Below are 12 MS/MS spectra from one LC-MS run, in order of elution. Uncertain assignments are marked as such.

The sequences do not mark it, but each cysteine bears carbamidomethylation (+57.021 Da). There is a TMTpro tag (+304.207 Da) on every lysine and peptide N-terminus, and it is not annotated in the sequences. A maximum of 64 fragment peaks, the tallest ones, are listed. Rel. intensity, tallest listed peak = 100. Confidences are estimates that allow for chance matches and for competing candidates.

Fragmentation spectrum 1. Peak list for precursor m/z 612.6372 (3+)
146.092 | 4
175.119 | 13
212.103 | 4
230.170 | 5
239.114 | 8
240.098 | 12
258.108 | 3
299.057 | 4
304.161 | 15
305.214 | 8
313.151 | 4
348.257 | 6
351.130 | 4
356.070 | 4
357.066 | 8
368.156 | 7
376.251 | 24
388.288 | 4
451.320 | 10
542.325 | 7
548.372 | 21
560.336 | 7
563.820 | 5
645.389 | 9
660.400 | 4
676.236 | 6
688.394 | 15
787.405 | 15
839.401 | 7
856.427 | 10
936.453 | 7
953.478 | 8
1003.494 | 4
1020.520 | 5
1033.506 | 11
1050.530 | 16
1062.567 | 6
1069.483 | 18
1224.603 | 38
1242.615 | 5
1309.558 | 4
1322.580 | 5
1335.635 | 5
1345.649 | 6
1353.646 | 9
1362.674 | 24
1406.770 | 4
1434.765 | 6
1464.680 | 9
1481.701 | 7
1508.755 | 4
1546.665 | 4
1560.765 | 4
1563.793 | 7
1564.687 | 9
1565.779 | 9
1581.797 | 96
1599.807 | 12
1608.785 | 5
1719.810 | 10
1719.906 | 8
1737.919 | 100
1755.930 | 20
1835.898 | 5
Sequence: APSQPPS[Phospho]PTREER
Confidence: 98%
Modified residues: phosphorylation on S7 | Error: -0.1 ppm | Order taken from the database: P2-S3, P5-S7, P8-E11
Ion assignments: y1 (175.119), y2 (304.161), y6 (787.405), b1 (376.251), b3 (560.336), b4 (688.394), y7-H3PO4 (856.427), y8-H3PO4 (953.478), y9-H3PO4 (1050.530), y12-H3PO4 (1362.674), b3-H2O (542.325), b11-H3PO4 (1434.765), a1 (348.257), a4 (660.400), parent (1835.898), int PSQ (313.151), tag ion (305.214)

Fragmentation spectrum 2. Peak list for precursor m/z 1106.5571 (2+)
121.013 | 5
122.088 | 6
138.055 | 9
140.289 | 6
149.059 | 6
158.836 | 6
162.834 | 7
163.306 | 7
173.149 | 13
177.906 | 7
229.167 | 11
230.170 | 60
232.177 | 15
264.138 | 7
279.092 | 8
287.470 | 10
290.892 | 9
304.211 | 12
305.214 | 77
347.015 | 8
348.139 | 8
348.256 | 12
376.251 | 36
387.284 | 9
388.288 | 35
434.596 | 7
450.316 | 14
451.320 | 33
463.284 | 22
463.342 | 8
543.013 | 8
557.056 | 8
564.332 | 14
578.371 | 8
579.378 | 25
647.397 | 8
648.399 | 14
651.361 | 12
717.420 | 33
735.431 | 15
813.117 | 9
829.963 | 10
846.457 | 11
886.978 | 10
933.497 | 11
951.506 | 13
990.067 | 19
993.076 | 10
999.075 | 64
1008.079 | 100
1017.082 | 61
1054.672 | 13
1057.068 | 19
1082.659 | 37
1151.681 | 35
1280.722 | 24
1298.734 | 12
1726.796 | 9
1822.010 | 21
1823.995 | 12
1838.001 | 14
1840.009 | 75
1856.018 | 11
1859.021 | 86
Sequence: ASTS[Phospho]KSESS[Phospho]QK
Confidence: 55%
Could also be: ASTSKS[Phospho]ESS[Phospho]QK (confidence 25%)
Ion assignments for the leading candidate: y1 (451.320), y2 (579.378), b1 (376.251), b2 (463.284), b3 (564.332), y3-H3PO4 (648.399), y4-H3PO4 (735.431), y6-H3PO4 (951.506), a1 (348.256), tag ion (305.214)

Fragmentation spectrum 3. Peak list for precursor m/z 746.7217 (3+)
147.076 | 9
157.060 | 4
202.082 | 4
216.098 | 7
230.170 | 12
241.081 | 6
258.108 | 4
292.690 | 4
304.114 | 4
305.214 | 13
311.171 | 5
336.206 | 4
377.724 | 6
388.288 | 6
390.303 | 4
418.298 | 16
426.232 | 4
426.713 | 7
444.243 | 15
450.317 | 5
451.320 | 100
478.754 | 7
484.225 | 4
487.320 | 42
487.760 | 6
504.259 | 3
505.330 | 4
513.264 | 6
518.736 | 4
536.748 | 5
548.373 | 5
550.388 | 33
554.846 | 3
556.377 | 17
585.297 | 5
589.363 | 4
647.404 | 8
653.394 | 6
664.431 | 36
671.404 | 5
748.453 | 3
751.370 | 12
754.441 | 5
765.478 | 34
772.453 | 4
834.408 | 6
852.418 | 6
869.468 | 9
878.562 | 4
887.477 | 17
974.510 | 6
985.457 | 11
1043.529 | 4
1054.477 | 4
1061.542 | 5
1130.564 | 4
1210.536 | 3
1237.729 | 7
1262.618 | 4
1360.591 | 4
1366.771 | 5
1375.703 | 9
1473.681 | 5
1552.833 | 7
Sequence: LS[Phospho]PSTDSSSNLTNVK
Confidence: 99%
Modified residues: phosphorylation on S2 | Error: -0.2 ppm | Order taken from the database: P3-D6, S7-N10
Ion assignments: y1 (451.320), y2 (550.388), y3 (664.431), y4 (765.478), y5 (878.562), b1 (418.298), b2 (585.297), b6 (985.457), b10 (1360.591), b11 (1473.681), y3-NH3 (647.404), y4-NH3 (748.453), b2-H3PO4 (487.320), b4-H3PO4 (671.404), b4-H2O (751.370), b5-H3PO4 (772.453), b5-H2O (852.418), b6-H3PO4 (887.477), b7-H3PO4 (974.510), b7-H2O (1054.477), b8-H3PO4 (1061.542), b10-H3PO4 (1262.618), b11-H3PO4 (1375.703), a1 (390.303), int SN (202.082), int TN (216.098), int STD (304.114), tag ion (305.214)

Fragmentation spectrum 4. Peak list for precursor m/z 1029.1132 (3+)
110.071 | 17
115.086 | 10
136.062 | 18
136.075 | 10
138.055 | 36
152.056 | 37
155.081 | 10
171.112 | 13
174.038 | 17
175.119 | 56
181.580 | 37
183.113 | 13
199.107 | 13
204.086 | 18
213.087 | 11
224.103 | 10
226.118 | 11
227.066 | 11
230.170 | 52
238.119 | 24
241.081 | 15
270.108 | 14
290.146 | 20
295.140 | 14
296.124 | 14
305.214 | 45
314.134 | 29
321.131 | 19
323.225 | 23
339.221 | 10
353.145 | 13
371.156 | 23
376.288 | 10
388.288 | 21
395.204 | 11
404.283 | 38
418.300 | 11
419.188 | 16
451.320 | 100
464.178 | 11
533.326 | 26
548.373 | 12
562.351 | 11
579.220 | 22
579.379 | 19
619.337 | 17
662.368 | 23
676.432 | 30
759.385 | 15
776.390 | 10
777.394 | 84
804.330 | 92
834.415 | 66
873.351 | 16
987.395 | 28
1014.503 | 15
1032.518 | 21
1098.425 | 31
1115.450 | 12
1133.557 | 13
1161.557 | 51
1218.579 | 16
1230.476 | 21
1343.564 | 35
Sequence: VEEDGPTEGPTDILDQNS[Phospho]PQCEDR
Confidence: 99%
Modified residues: phosphorylation on S18 | Error: -0.5 ppm | Order taken from the database: P6-T7, P10-S18, P19-Q20
Ion assignments: y1 (175.119), y2 (290.146), y3 (419.188), y4 (579.220), y6 (804.330), b1 (404.283), b2 (533.326), b3 (662.368), b4 (777.394), b5 (834.415), b7 (1032.518), b8 (1161.557), b9 (1218.579), y7-H3PO4 (873.351), y8-H3PO4 (987.395), y9-H3PO4 (1115.450), y10-H3PO4 (1230.476), y11-H3PO4 (1343.564), b4-H2O (759.385), b7-H2O (1014.503), a1 (376.288), a8 (1133.557), int GP (155.081), int PT-CO (171.112), int PT (199.107), int PQ (226.118), int DGP (270.108), int PTD-H2O (296.124), int PTD (314.134), int DGPT (371.156), tag ion (305.214)

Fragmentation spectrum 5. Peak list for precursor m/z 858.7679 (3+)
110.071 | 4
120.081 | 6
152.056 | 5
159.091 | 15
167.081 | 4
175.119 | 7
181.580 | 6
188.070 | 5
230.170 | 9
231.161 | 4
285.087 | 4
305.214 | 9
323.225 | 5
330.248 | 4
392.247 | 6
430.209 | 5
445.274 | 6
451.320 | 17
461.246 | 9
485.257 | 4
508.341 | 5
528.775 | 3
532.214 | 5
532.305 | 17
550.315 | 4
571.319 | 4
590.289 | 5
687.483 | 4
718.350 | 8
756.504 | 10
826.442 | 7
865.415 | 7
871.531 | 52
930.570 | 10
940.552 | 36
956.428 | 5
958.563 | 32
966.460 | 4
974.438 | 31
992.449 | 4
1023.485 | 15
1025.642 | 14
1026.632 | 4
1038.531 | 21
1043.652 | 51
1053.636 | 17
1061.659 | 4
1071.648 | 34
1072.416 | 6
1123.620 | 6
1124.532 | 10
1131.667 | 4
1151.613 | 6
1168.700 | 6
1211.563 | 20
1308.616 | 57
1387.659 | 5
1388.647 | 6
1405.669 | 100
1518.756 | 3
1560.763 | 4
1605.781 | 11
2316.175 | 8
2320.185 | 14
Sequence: RLLS[Phospho]DSLPPSTGTFQEAQSR
Confidence: 98%
Modified residues: phosphorylation on S4 | Error: +0.3 ppm | Order taken from the database: S4-D5, A17-S19
Ion assignments: y1 (175.119), y4 (461.246), y5 (590.289), y6 (718.350), y7 (865.415), y8 (966.460), y9 (1023.485), y10 (1124.532), y11 (1211.563), y12 (1308.616), y13 (1405.669), y14 (1518.756), y15 (1605.781), b1++ (231.161), b3 (687.483), b5++ (485.257), b6++ (528.775), y13-H2O (1387.659), y13-NH3 (1388.647), b4-H3PO4 (756.504), b5-H3PO4 (871.531), b6-H3PO4 (958.563), b6-H2O (1038.531), b7-H3PO4 (1071.648), b7-H2O (1151.613), b8-H3PO4 (1168.700), immonium F (120.081), tag ion (305.214)

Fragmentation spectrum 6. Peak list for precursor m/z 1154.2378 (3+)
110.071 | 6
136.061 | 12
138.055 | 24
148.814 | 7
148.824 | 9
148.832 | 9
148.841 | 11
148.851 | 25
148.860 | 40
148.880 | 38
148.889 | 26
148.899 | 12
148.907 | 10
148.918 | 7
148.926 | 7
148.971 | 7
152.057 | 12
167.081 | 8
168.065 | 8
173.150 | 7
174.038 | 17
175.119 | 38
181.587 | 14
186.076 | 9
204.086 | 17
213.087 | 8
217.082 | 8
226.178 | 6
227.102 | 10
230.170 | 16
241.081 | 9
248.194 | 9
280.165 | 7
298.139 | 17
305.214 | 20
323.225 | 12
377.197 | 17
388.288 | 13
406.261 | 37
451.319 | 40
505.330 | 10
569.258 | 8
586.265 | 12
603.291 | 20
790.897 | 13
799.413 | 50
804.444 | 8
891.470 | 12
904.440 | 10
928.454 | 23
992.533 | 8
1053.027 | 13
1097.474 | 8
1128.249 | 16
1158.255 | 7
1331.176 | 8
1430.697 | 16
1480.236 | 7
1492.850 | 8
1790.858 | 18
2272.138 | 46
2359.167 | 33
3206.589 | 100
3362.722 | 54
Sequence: TVS[Phospho]ETSLSPAPSLPEAAQRPEEPVPEAMR
Confidence: 30%
Could also be: TVSETSLS[Phospho]PAPSLPEAAQRPEEPVPEAMR (confidence 25%); TVSET[Phospho]SLSPAPSLPEAAQRPEEPVPEAMR (confidence 15%); TVSETS[Phospho]LSPAPSLPEAAQRPEEPVPEAMR (confidence 15%)
Ion assignments for the leading candidate: y1 (175.119), y3 (377.197), y5 (603.291), y7 (799.413), y8 (928.454), y14++ (790.897), y21 (2272.138), y22 (2359.167), b1 (406.261), b2 (505.330), y5-NH3 (586.265), b5-H3PO4 (804.444), b6-H3PO4 (891.470), b23-H3PO4++ (1331.176), int PEA (298.139), tag ion (305.214)

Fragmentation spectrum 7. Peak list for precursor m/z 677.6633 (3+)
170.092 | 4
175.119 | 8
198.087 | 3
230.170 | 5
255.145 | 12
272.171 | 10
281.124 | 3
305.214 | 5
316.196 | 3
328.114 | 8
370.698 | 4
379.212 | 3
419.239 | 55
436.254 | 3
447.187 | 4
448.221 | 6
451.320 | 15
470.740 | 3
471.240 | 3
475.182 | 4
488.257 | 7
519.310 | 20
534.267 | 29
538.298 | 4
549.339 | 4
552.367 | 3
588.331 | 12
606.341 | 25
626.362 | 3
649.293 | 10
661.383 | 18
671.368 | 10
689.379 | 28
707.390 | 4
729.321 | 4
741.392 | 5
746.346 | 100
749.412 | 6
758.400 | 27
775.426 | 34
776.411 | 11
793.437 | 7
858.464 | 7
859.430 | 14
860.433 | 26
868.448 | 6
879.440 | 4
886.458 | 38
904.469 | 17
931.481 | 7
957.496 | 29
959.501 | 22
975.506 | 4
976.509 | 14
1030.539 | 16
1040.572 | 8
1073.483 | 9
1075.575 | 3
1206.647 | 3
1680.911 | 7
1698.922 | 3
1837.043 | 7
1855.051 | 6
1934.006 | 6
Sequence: DVSTS[Phospho]QAVLPDDFPR
Confidence: 98%
Modified residues: phosphorylation on S5 | Error: -0.1 ppm | Order taken from the database: D1-V2, S5-A7
Ion assignments: y1 (175.119), y2 (272.171), y3 (419.239), y4 (534.267), y5 (649.293), y6 (746.346), y7 (859.430), b2 (519.310), b3 (606.341), b4 (707.390), b7 (1073.483), y2-NH3 (255.145), y6-NH3 (729.321), y8-NH3++ (471.240), b3-H2O (588.331), b4-H2O (689.379), b5-H3PO4 (776.411), b6-H3PO4 (904.469), b7-H3PO4 (975.506), int PDD (328.114), int PDDF (475.182), tag ion (305.214)

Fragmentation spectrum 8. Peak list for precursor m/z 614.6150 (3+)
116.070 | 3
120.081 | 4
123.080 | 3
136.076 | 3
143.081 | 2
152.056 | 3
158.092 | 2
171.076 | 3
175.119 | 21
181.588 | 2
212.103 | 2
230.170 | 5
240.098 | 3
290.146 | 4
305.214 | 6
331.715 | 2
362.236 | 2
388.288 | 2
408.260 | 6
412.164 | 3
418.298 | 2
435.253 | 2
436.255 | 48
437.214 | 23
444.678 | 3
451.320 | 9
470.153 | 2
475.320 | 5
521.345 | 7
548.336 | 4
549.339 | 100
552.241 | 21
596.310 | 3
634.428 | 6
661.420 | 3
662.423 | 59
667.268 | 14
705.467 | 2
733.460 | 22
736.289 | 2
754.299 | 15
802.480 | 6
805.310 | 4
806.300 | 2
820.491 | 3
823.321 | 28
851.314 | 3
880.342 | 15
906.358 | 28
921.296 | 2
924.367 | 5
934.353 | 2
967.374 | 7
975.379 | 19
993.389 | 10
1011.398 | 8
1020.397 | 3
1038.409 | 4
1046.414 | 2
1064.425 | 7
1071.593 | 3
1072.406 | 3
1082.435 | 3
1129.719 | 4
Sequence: MLLASTS[Phospho]SDDFDR
Confidence: 90%
Could also be: MLLASTSS[Phospho]DDFDR (confidence 5%)
Modified residues: phosphorylation on S7 | Error: -0.4 ppm | Order taken from the database: none
Ion assignments for the leading candidate: y1 (175.119), y2 (290.146), y3 (437.214), y4 (552.241), y5 (667.268), y6 (754.299), y7 (921.296), b1 (436.255), b2 (549.339), b3 (662.423), b4 (733.460), b5 (820.491), y1-NH3 (158.092), y6-H2O (736.289), y7-H3PO4 (823.321), y7-H3PO4++ (412.164), y8-H3PO4 (924.367), y9-H3PO4 (1011.398), y10-H3PO4 (1082.435), b5-H2O (802.480), a1 (408.260), a2 (521.345), a3 (634.428), a4 (705.467), immonium F (120.081), tag ion (305.214)

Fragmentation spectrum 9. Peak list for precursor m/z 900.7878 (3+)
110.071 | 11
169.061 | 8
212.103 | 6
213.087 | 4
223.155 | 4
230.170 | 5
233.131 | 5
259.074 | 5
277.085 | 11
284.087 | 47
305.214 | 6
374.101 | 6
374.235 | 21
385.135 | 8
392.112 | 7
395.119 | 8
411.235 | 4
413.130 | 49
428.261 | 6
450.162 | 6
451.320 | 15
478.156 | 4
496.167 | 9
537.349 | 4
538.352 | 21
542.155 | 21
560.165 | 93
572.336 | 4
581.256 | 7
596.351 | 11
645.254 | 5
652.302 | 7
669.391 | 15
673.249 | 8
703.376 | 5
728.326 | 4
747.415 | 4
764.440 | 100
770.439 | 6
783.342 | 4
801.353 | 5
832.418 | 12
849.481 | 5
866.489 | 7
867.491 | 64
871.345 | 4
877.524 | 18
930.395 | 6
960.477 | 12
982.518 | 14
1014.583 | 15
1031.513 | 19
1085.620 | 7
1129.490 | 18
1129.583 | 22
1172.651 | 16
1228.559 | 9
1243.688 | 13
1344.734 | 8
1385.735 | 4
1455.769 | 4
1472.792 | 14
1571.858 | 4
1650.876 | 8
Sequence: S[Phospho]PTMEQAVQTASAHLPAPAPVGR
Confidence: 99%
Modified residues: phosphorylation on S1 | Error: -0.4 ppm | Order taken from the database: S1-M4, Q6-A7, P16-A17, P18-A19, P20-R23
Ion assignments: y4 (428.261), y6 (596.351), y8 (764.440), y9 (877.524), y10 (1014.583), y11 (1085.620), y12 (1172.651), y13 (1243.688), y14 (1344.734), y15 (1472.792), y16 (1571.858), b4 (801.353), b5 (930.395), b7 (1129.490), b8 (1228.559), y4-NH3 (411.235), y8-NH3 (747.415), y15-NH3 (1455.769), b3-H3PO4 (572.336), b3-H2O (652.302), b4-H3PO4 (703.376), b4-H2O (783.342), b5-H3PO4 (832.418), b6-H3PO4 (960.477), b7-H3PO4 (1031.513), immonium H (110.071), tag ion (305.214)

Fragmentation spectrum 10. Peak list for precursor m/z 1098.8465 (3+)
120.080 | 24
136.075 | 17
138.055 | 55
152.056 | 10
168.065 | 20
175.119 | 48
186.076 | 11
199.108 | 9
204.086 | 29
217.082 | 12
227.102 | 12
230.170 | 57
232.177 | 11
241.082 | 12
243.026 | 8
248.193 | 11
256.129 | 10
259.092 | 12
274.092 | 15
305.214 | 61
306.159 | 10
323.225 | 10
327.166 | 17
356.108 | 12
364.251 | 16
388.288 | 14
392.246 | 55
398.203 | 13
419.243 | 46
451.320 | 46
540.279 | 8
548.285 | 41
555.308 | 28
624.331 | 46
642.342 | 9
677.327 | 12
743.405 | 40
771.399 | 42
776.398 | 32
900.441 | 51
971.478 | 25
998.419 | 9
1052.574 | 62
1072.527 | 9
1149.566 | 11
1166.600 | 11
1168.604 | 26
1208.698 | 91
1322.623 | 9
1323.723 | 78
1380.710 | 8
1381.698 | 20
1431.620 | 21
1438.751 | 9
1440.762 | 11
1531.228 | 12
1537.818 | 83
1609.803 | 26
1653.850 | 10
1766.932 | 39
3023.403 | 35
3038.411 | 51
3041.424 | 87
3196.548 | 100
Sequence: SYS[Phospho]FEASEEDLDVDDKVEELMR
Confidence: 99%
Modified residues: phosphorylation on S3 | Error: -0.2 ppm | Order taken from the database: S3-E5, A6-D12
Ion assignments: y1 (175.119), y2 (306.159), y3 (419.243), y4 (548.285), y5 (677.327), y6 (776.398), y7 (1208.698), y8 (1323.723), y9 (1438.751), y10 (1537.818), b1 (392.246), b2 (555.308), b5 (998.419), b3-H3PO4 (624.331), b4-H3PO4 (771.399), b5-H3PO4 (900.441), b6-H3PO4 (971.478), b10-H3PO4 (1431.620), a1 (364.251), int SE (217.082), int EE-H2O (241.082), int EE (259.092), immonium F (120.080), immonium Y (136.075), tag ion (305.214)

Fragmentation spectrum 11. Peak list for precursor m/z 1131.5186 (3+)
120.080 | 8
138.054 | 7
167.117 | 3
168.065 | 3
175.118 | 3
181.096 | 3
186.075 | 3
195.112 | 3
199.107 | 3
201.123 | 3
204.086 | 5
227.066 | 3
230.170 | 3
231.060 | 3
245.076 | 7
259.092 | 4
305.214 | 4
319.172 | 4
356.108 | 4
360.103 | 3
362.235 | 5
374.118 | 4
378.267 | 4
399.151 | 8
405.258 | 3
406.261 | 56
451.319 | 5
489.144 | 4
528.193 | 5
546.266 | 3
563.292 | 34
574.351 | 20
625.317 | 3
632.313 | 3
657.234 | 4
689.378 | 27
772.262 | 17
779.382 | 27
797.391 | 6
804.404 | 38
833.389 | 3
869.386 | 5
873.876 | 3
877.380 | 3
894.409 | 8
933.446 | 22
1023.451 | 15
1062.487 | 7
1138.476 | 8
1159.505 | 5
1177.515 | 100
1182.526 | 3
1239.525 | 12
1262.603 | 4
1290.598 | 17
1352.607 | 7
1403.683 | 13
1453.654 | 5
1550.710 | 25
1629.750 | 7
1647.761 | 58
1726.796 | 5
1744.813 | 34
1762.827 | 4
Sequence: TPADDEEDILFPPPTLTDEDFS[Phospho]PFGSR
Confidence: 99%
Modified residues: phosphorylation on S22 | Error: -0.2 ppm | Order taken from the database: P2-A3, F11-S22, P23-F24, G25-S26
Ion assignments: y1 (175.118), y3 (319.172), y5 (563.292), b1 (406.261), b3 (574.351), b4 (689.378), b5 (804.404), b6 (933.446), b7 (1062.487), b8 (1177.515), b9 (1290.598), b10 (1403.683), y5-NH3 (546.266), y6-H3PO4 (632.313), y7-H3PO4 (779.382), y8-H3PO4 (894.409), y9-H3PO4 (1023.451), y10-H3PO4 (1138.476), y11-H3PO4 (1239.525), y13-H3PO4 (1453.654), y14-H3PO4 (1550.710), y15-H3PO4 (1647.761), y16-H3PO4 (1744.813), b8-H2O (1159.505), a1 (378.267), a9 (1262.603), int PP-CO (167.117), int PT-H2O (181.096), int PP (195.112), int PT (199.107), int DE-H2O (227.066), int DD (231.060), int DE (245.076), int EE (259.092), int DEE-H2O (356.108), int DDE (360.103), int DEE (374.118), int PADD (399.151), int DDEE (489.144), int PADDE (528.193), int PPTLTD (625.317), int PADDEE (657.234), immonium F (120.080), tag ion (305.214)

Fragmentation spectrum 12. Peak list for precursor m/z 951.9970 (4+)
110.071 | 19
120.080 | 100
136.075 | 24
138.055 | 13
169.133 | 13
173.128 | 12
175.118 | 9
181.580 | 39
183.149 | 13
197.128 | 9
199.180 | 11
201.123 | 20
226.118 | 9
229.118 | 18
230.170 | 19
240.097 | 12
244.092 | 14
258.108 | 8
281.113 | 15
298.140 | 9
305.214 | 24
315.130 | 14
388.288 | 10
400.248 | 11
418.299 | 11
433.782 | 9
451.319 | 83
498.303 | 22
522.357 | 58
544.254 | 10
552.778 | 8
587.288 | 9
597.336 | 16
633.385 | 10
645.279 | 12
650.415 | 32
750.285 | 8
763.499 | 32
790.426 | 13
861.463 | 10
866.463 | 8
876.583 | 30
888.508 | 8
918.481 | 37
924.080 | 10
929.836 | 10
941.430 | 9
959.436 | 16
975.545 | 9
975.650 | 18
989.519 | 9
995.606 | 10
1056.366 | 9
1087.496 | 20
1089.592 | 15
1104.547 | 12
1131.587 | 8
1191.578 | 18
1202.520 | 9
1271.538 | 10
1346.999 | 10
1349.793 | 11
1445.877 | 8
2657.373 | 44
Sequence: LSDS[Phospho]TAGADSLLDISSEADQQDLLVLLQAK
Confidence: 50%
Could also be: LS[Phospho]DSTAGADSLLDISSEADQQDLLVLLQAK (confidence 35%)
Ion assignments for the leading candidate: y1 (451.319), y2 (522.357), y3 (650.415), y4 (763.499), y5 (876.583), y6 (975.650), b1 (418.299), b6 (959.436), b8 (1087.496), b9 (1202.520), y3-NH3 (633.385), b5-H3PO4 (790.426), b6-H3PO4 (861.463), b6-H2O (941.430), b7-H3PO4 (918.481), b8-H3PO4 (989.519), b9-H3PO4 (1104.547), b10-H3PO4 (1191.578), b10-H2O (1271.538), int GAD (244.092), int ADQ (315.130), tag ion (305.214)

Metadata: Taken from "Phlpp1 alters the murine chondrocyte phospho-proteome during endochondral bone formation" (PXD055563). Taxonomy: Mus musculus. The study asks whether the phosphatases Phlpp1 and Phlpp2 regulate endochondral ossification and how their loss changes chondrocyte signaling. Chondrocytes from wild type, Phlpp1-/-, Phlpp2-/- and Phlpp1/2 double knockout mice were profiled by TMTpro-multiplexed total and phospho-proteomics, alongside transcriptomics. Sample conditions: material: chondrocytes; extract: phosphopeptide enriched (Fe-NTA); fraction: 10. Digest: trypsin. Acquired on Orbitrap Fusion Lumos.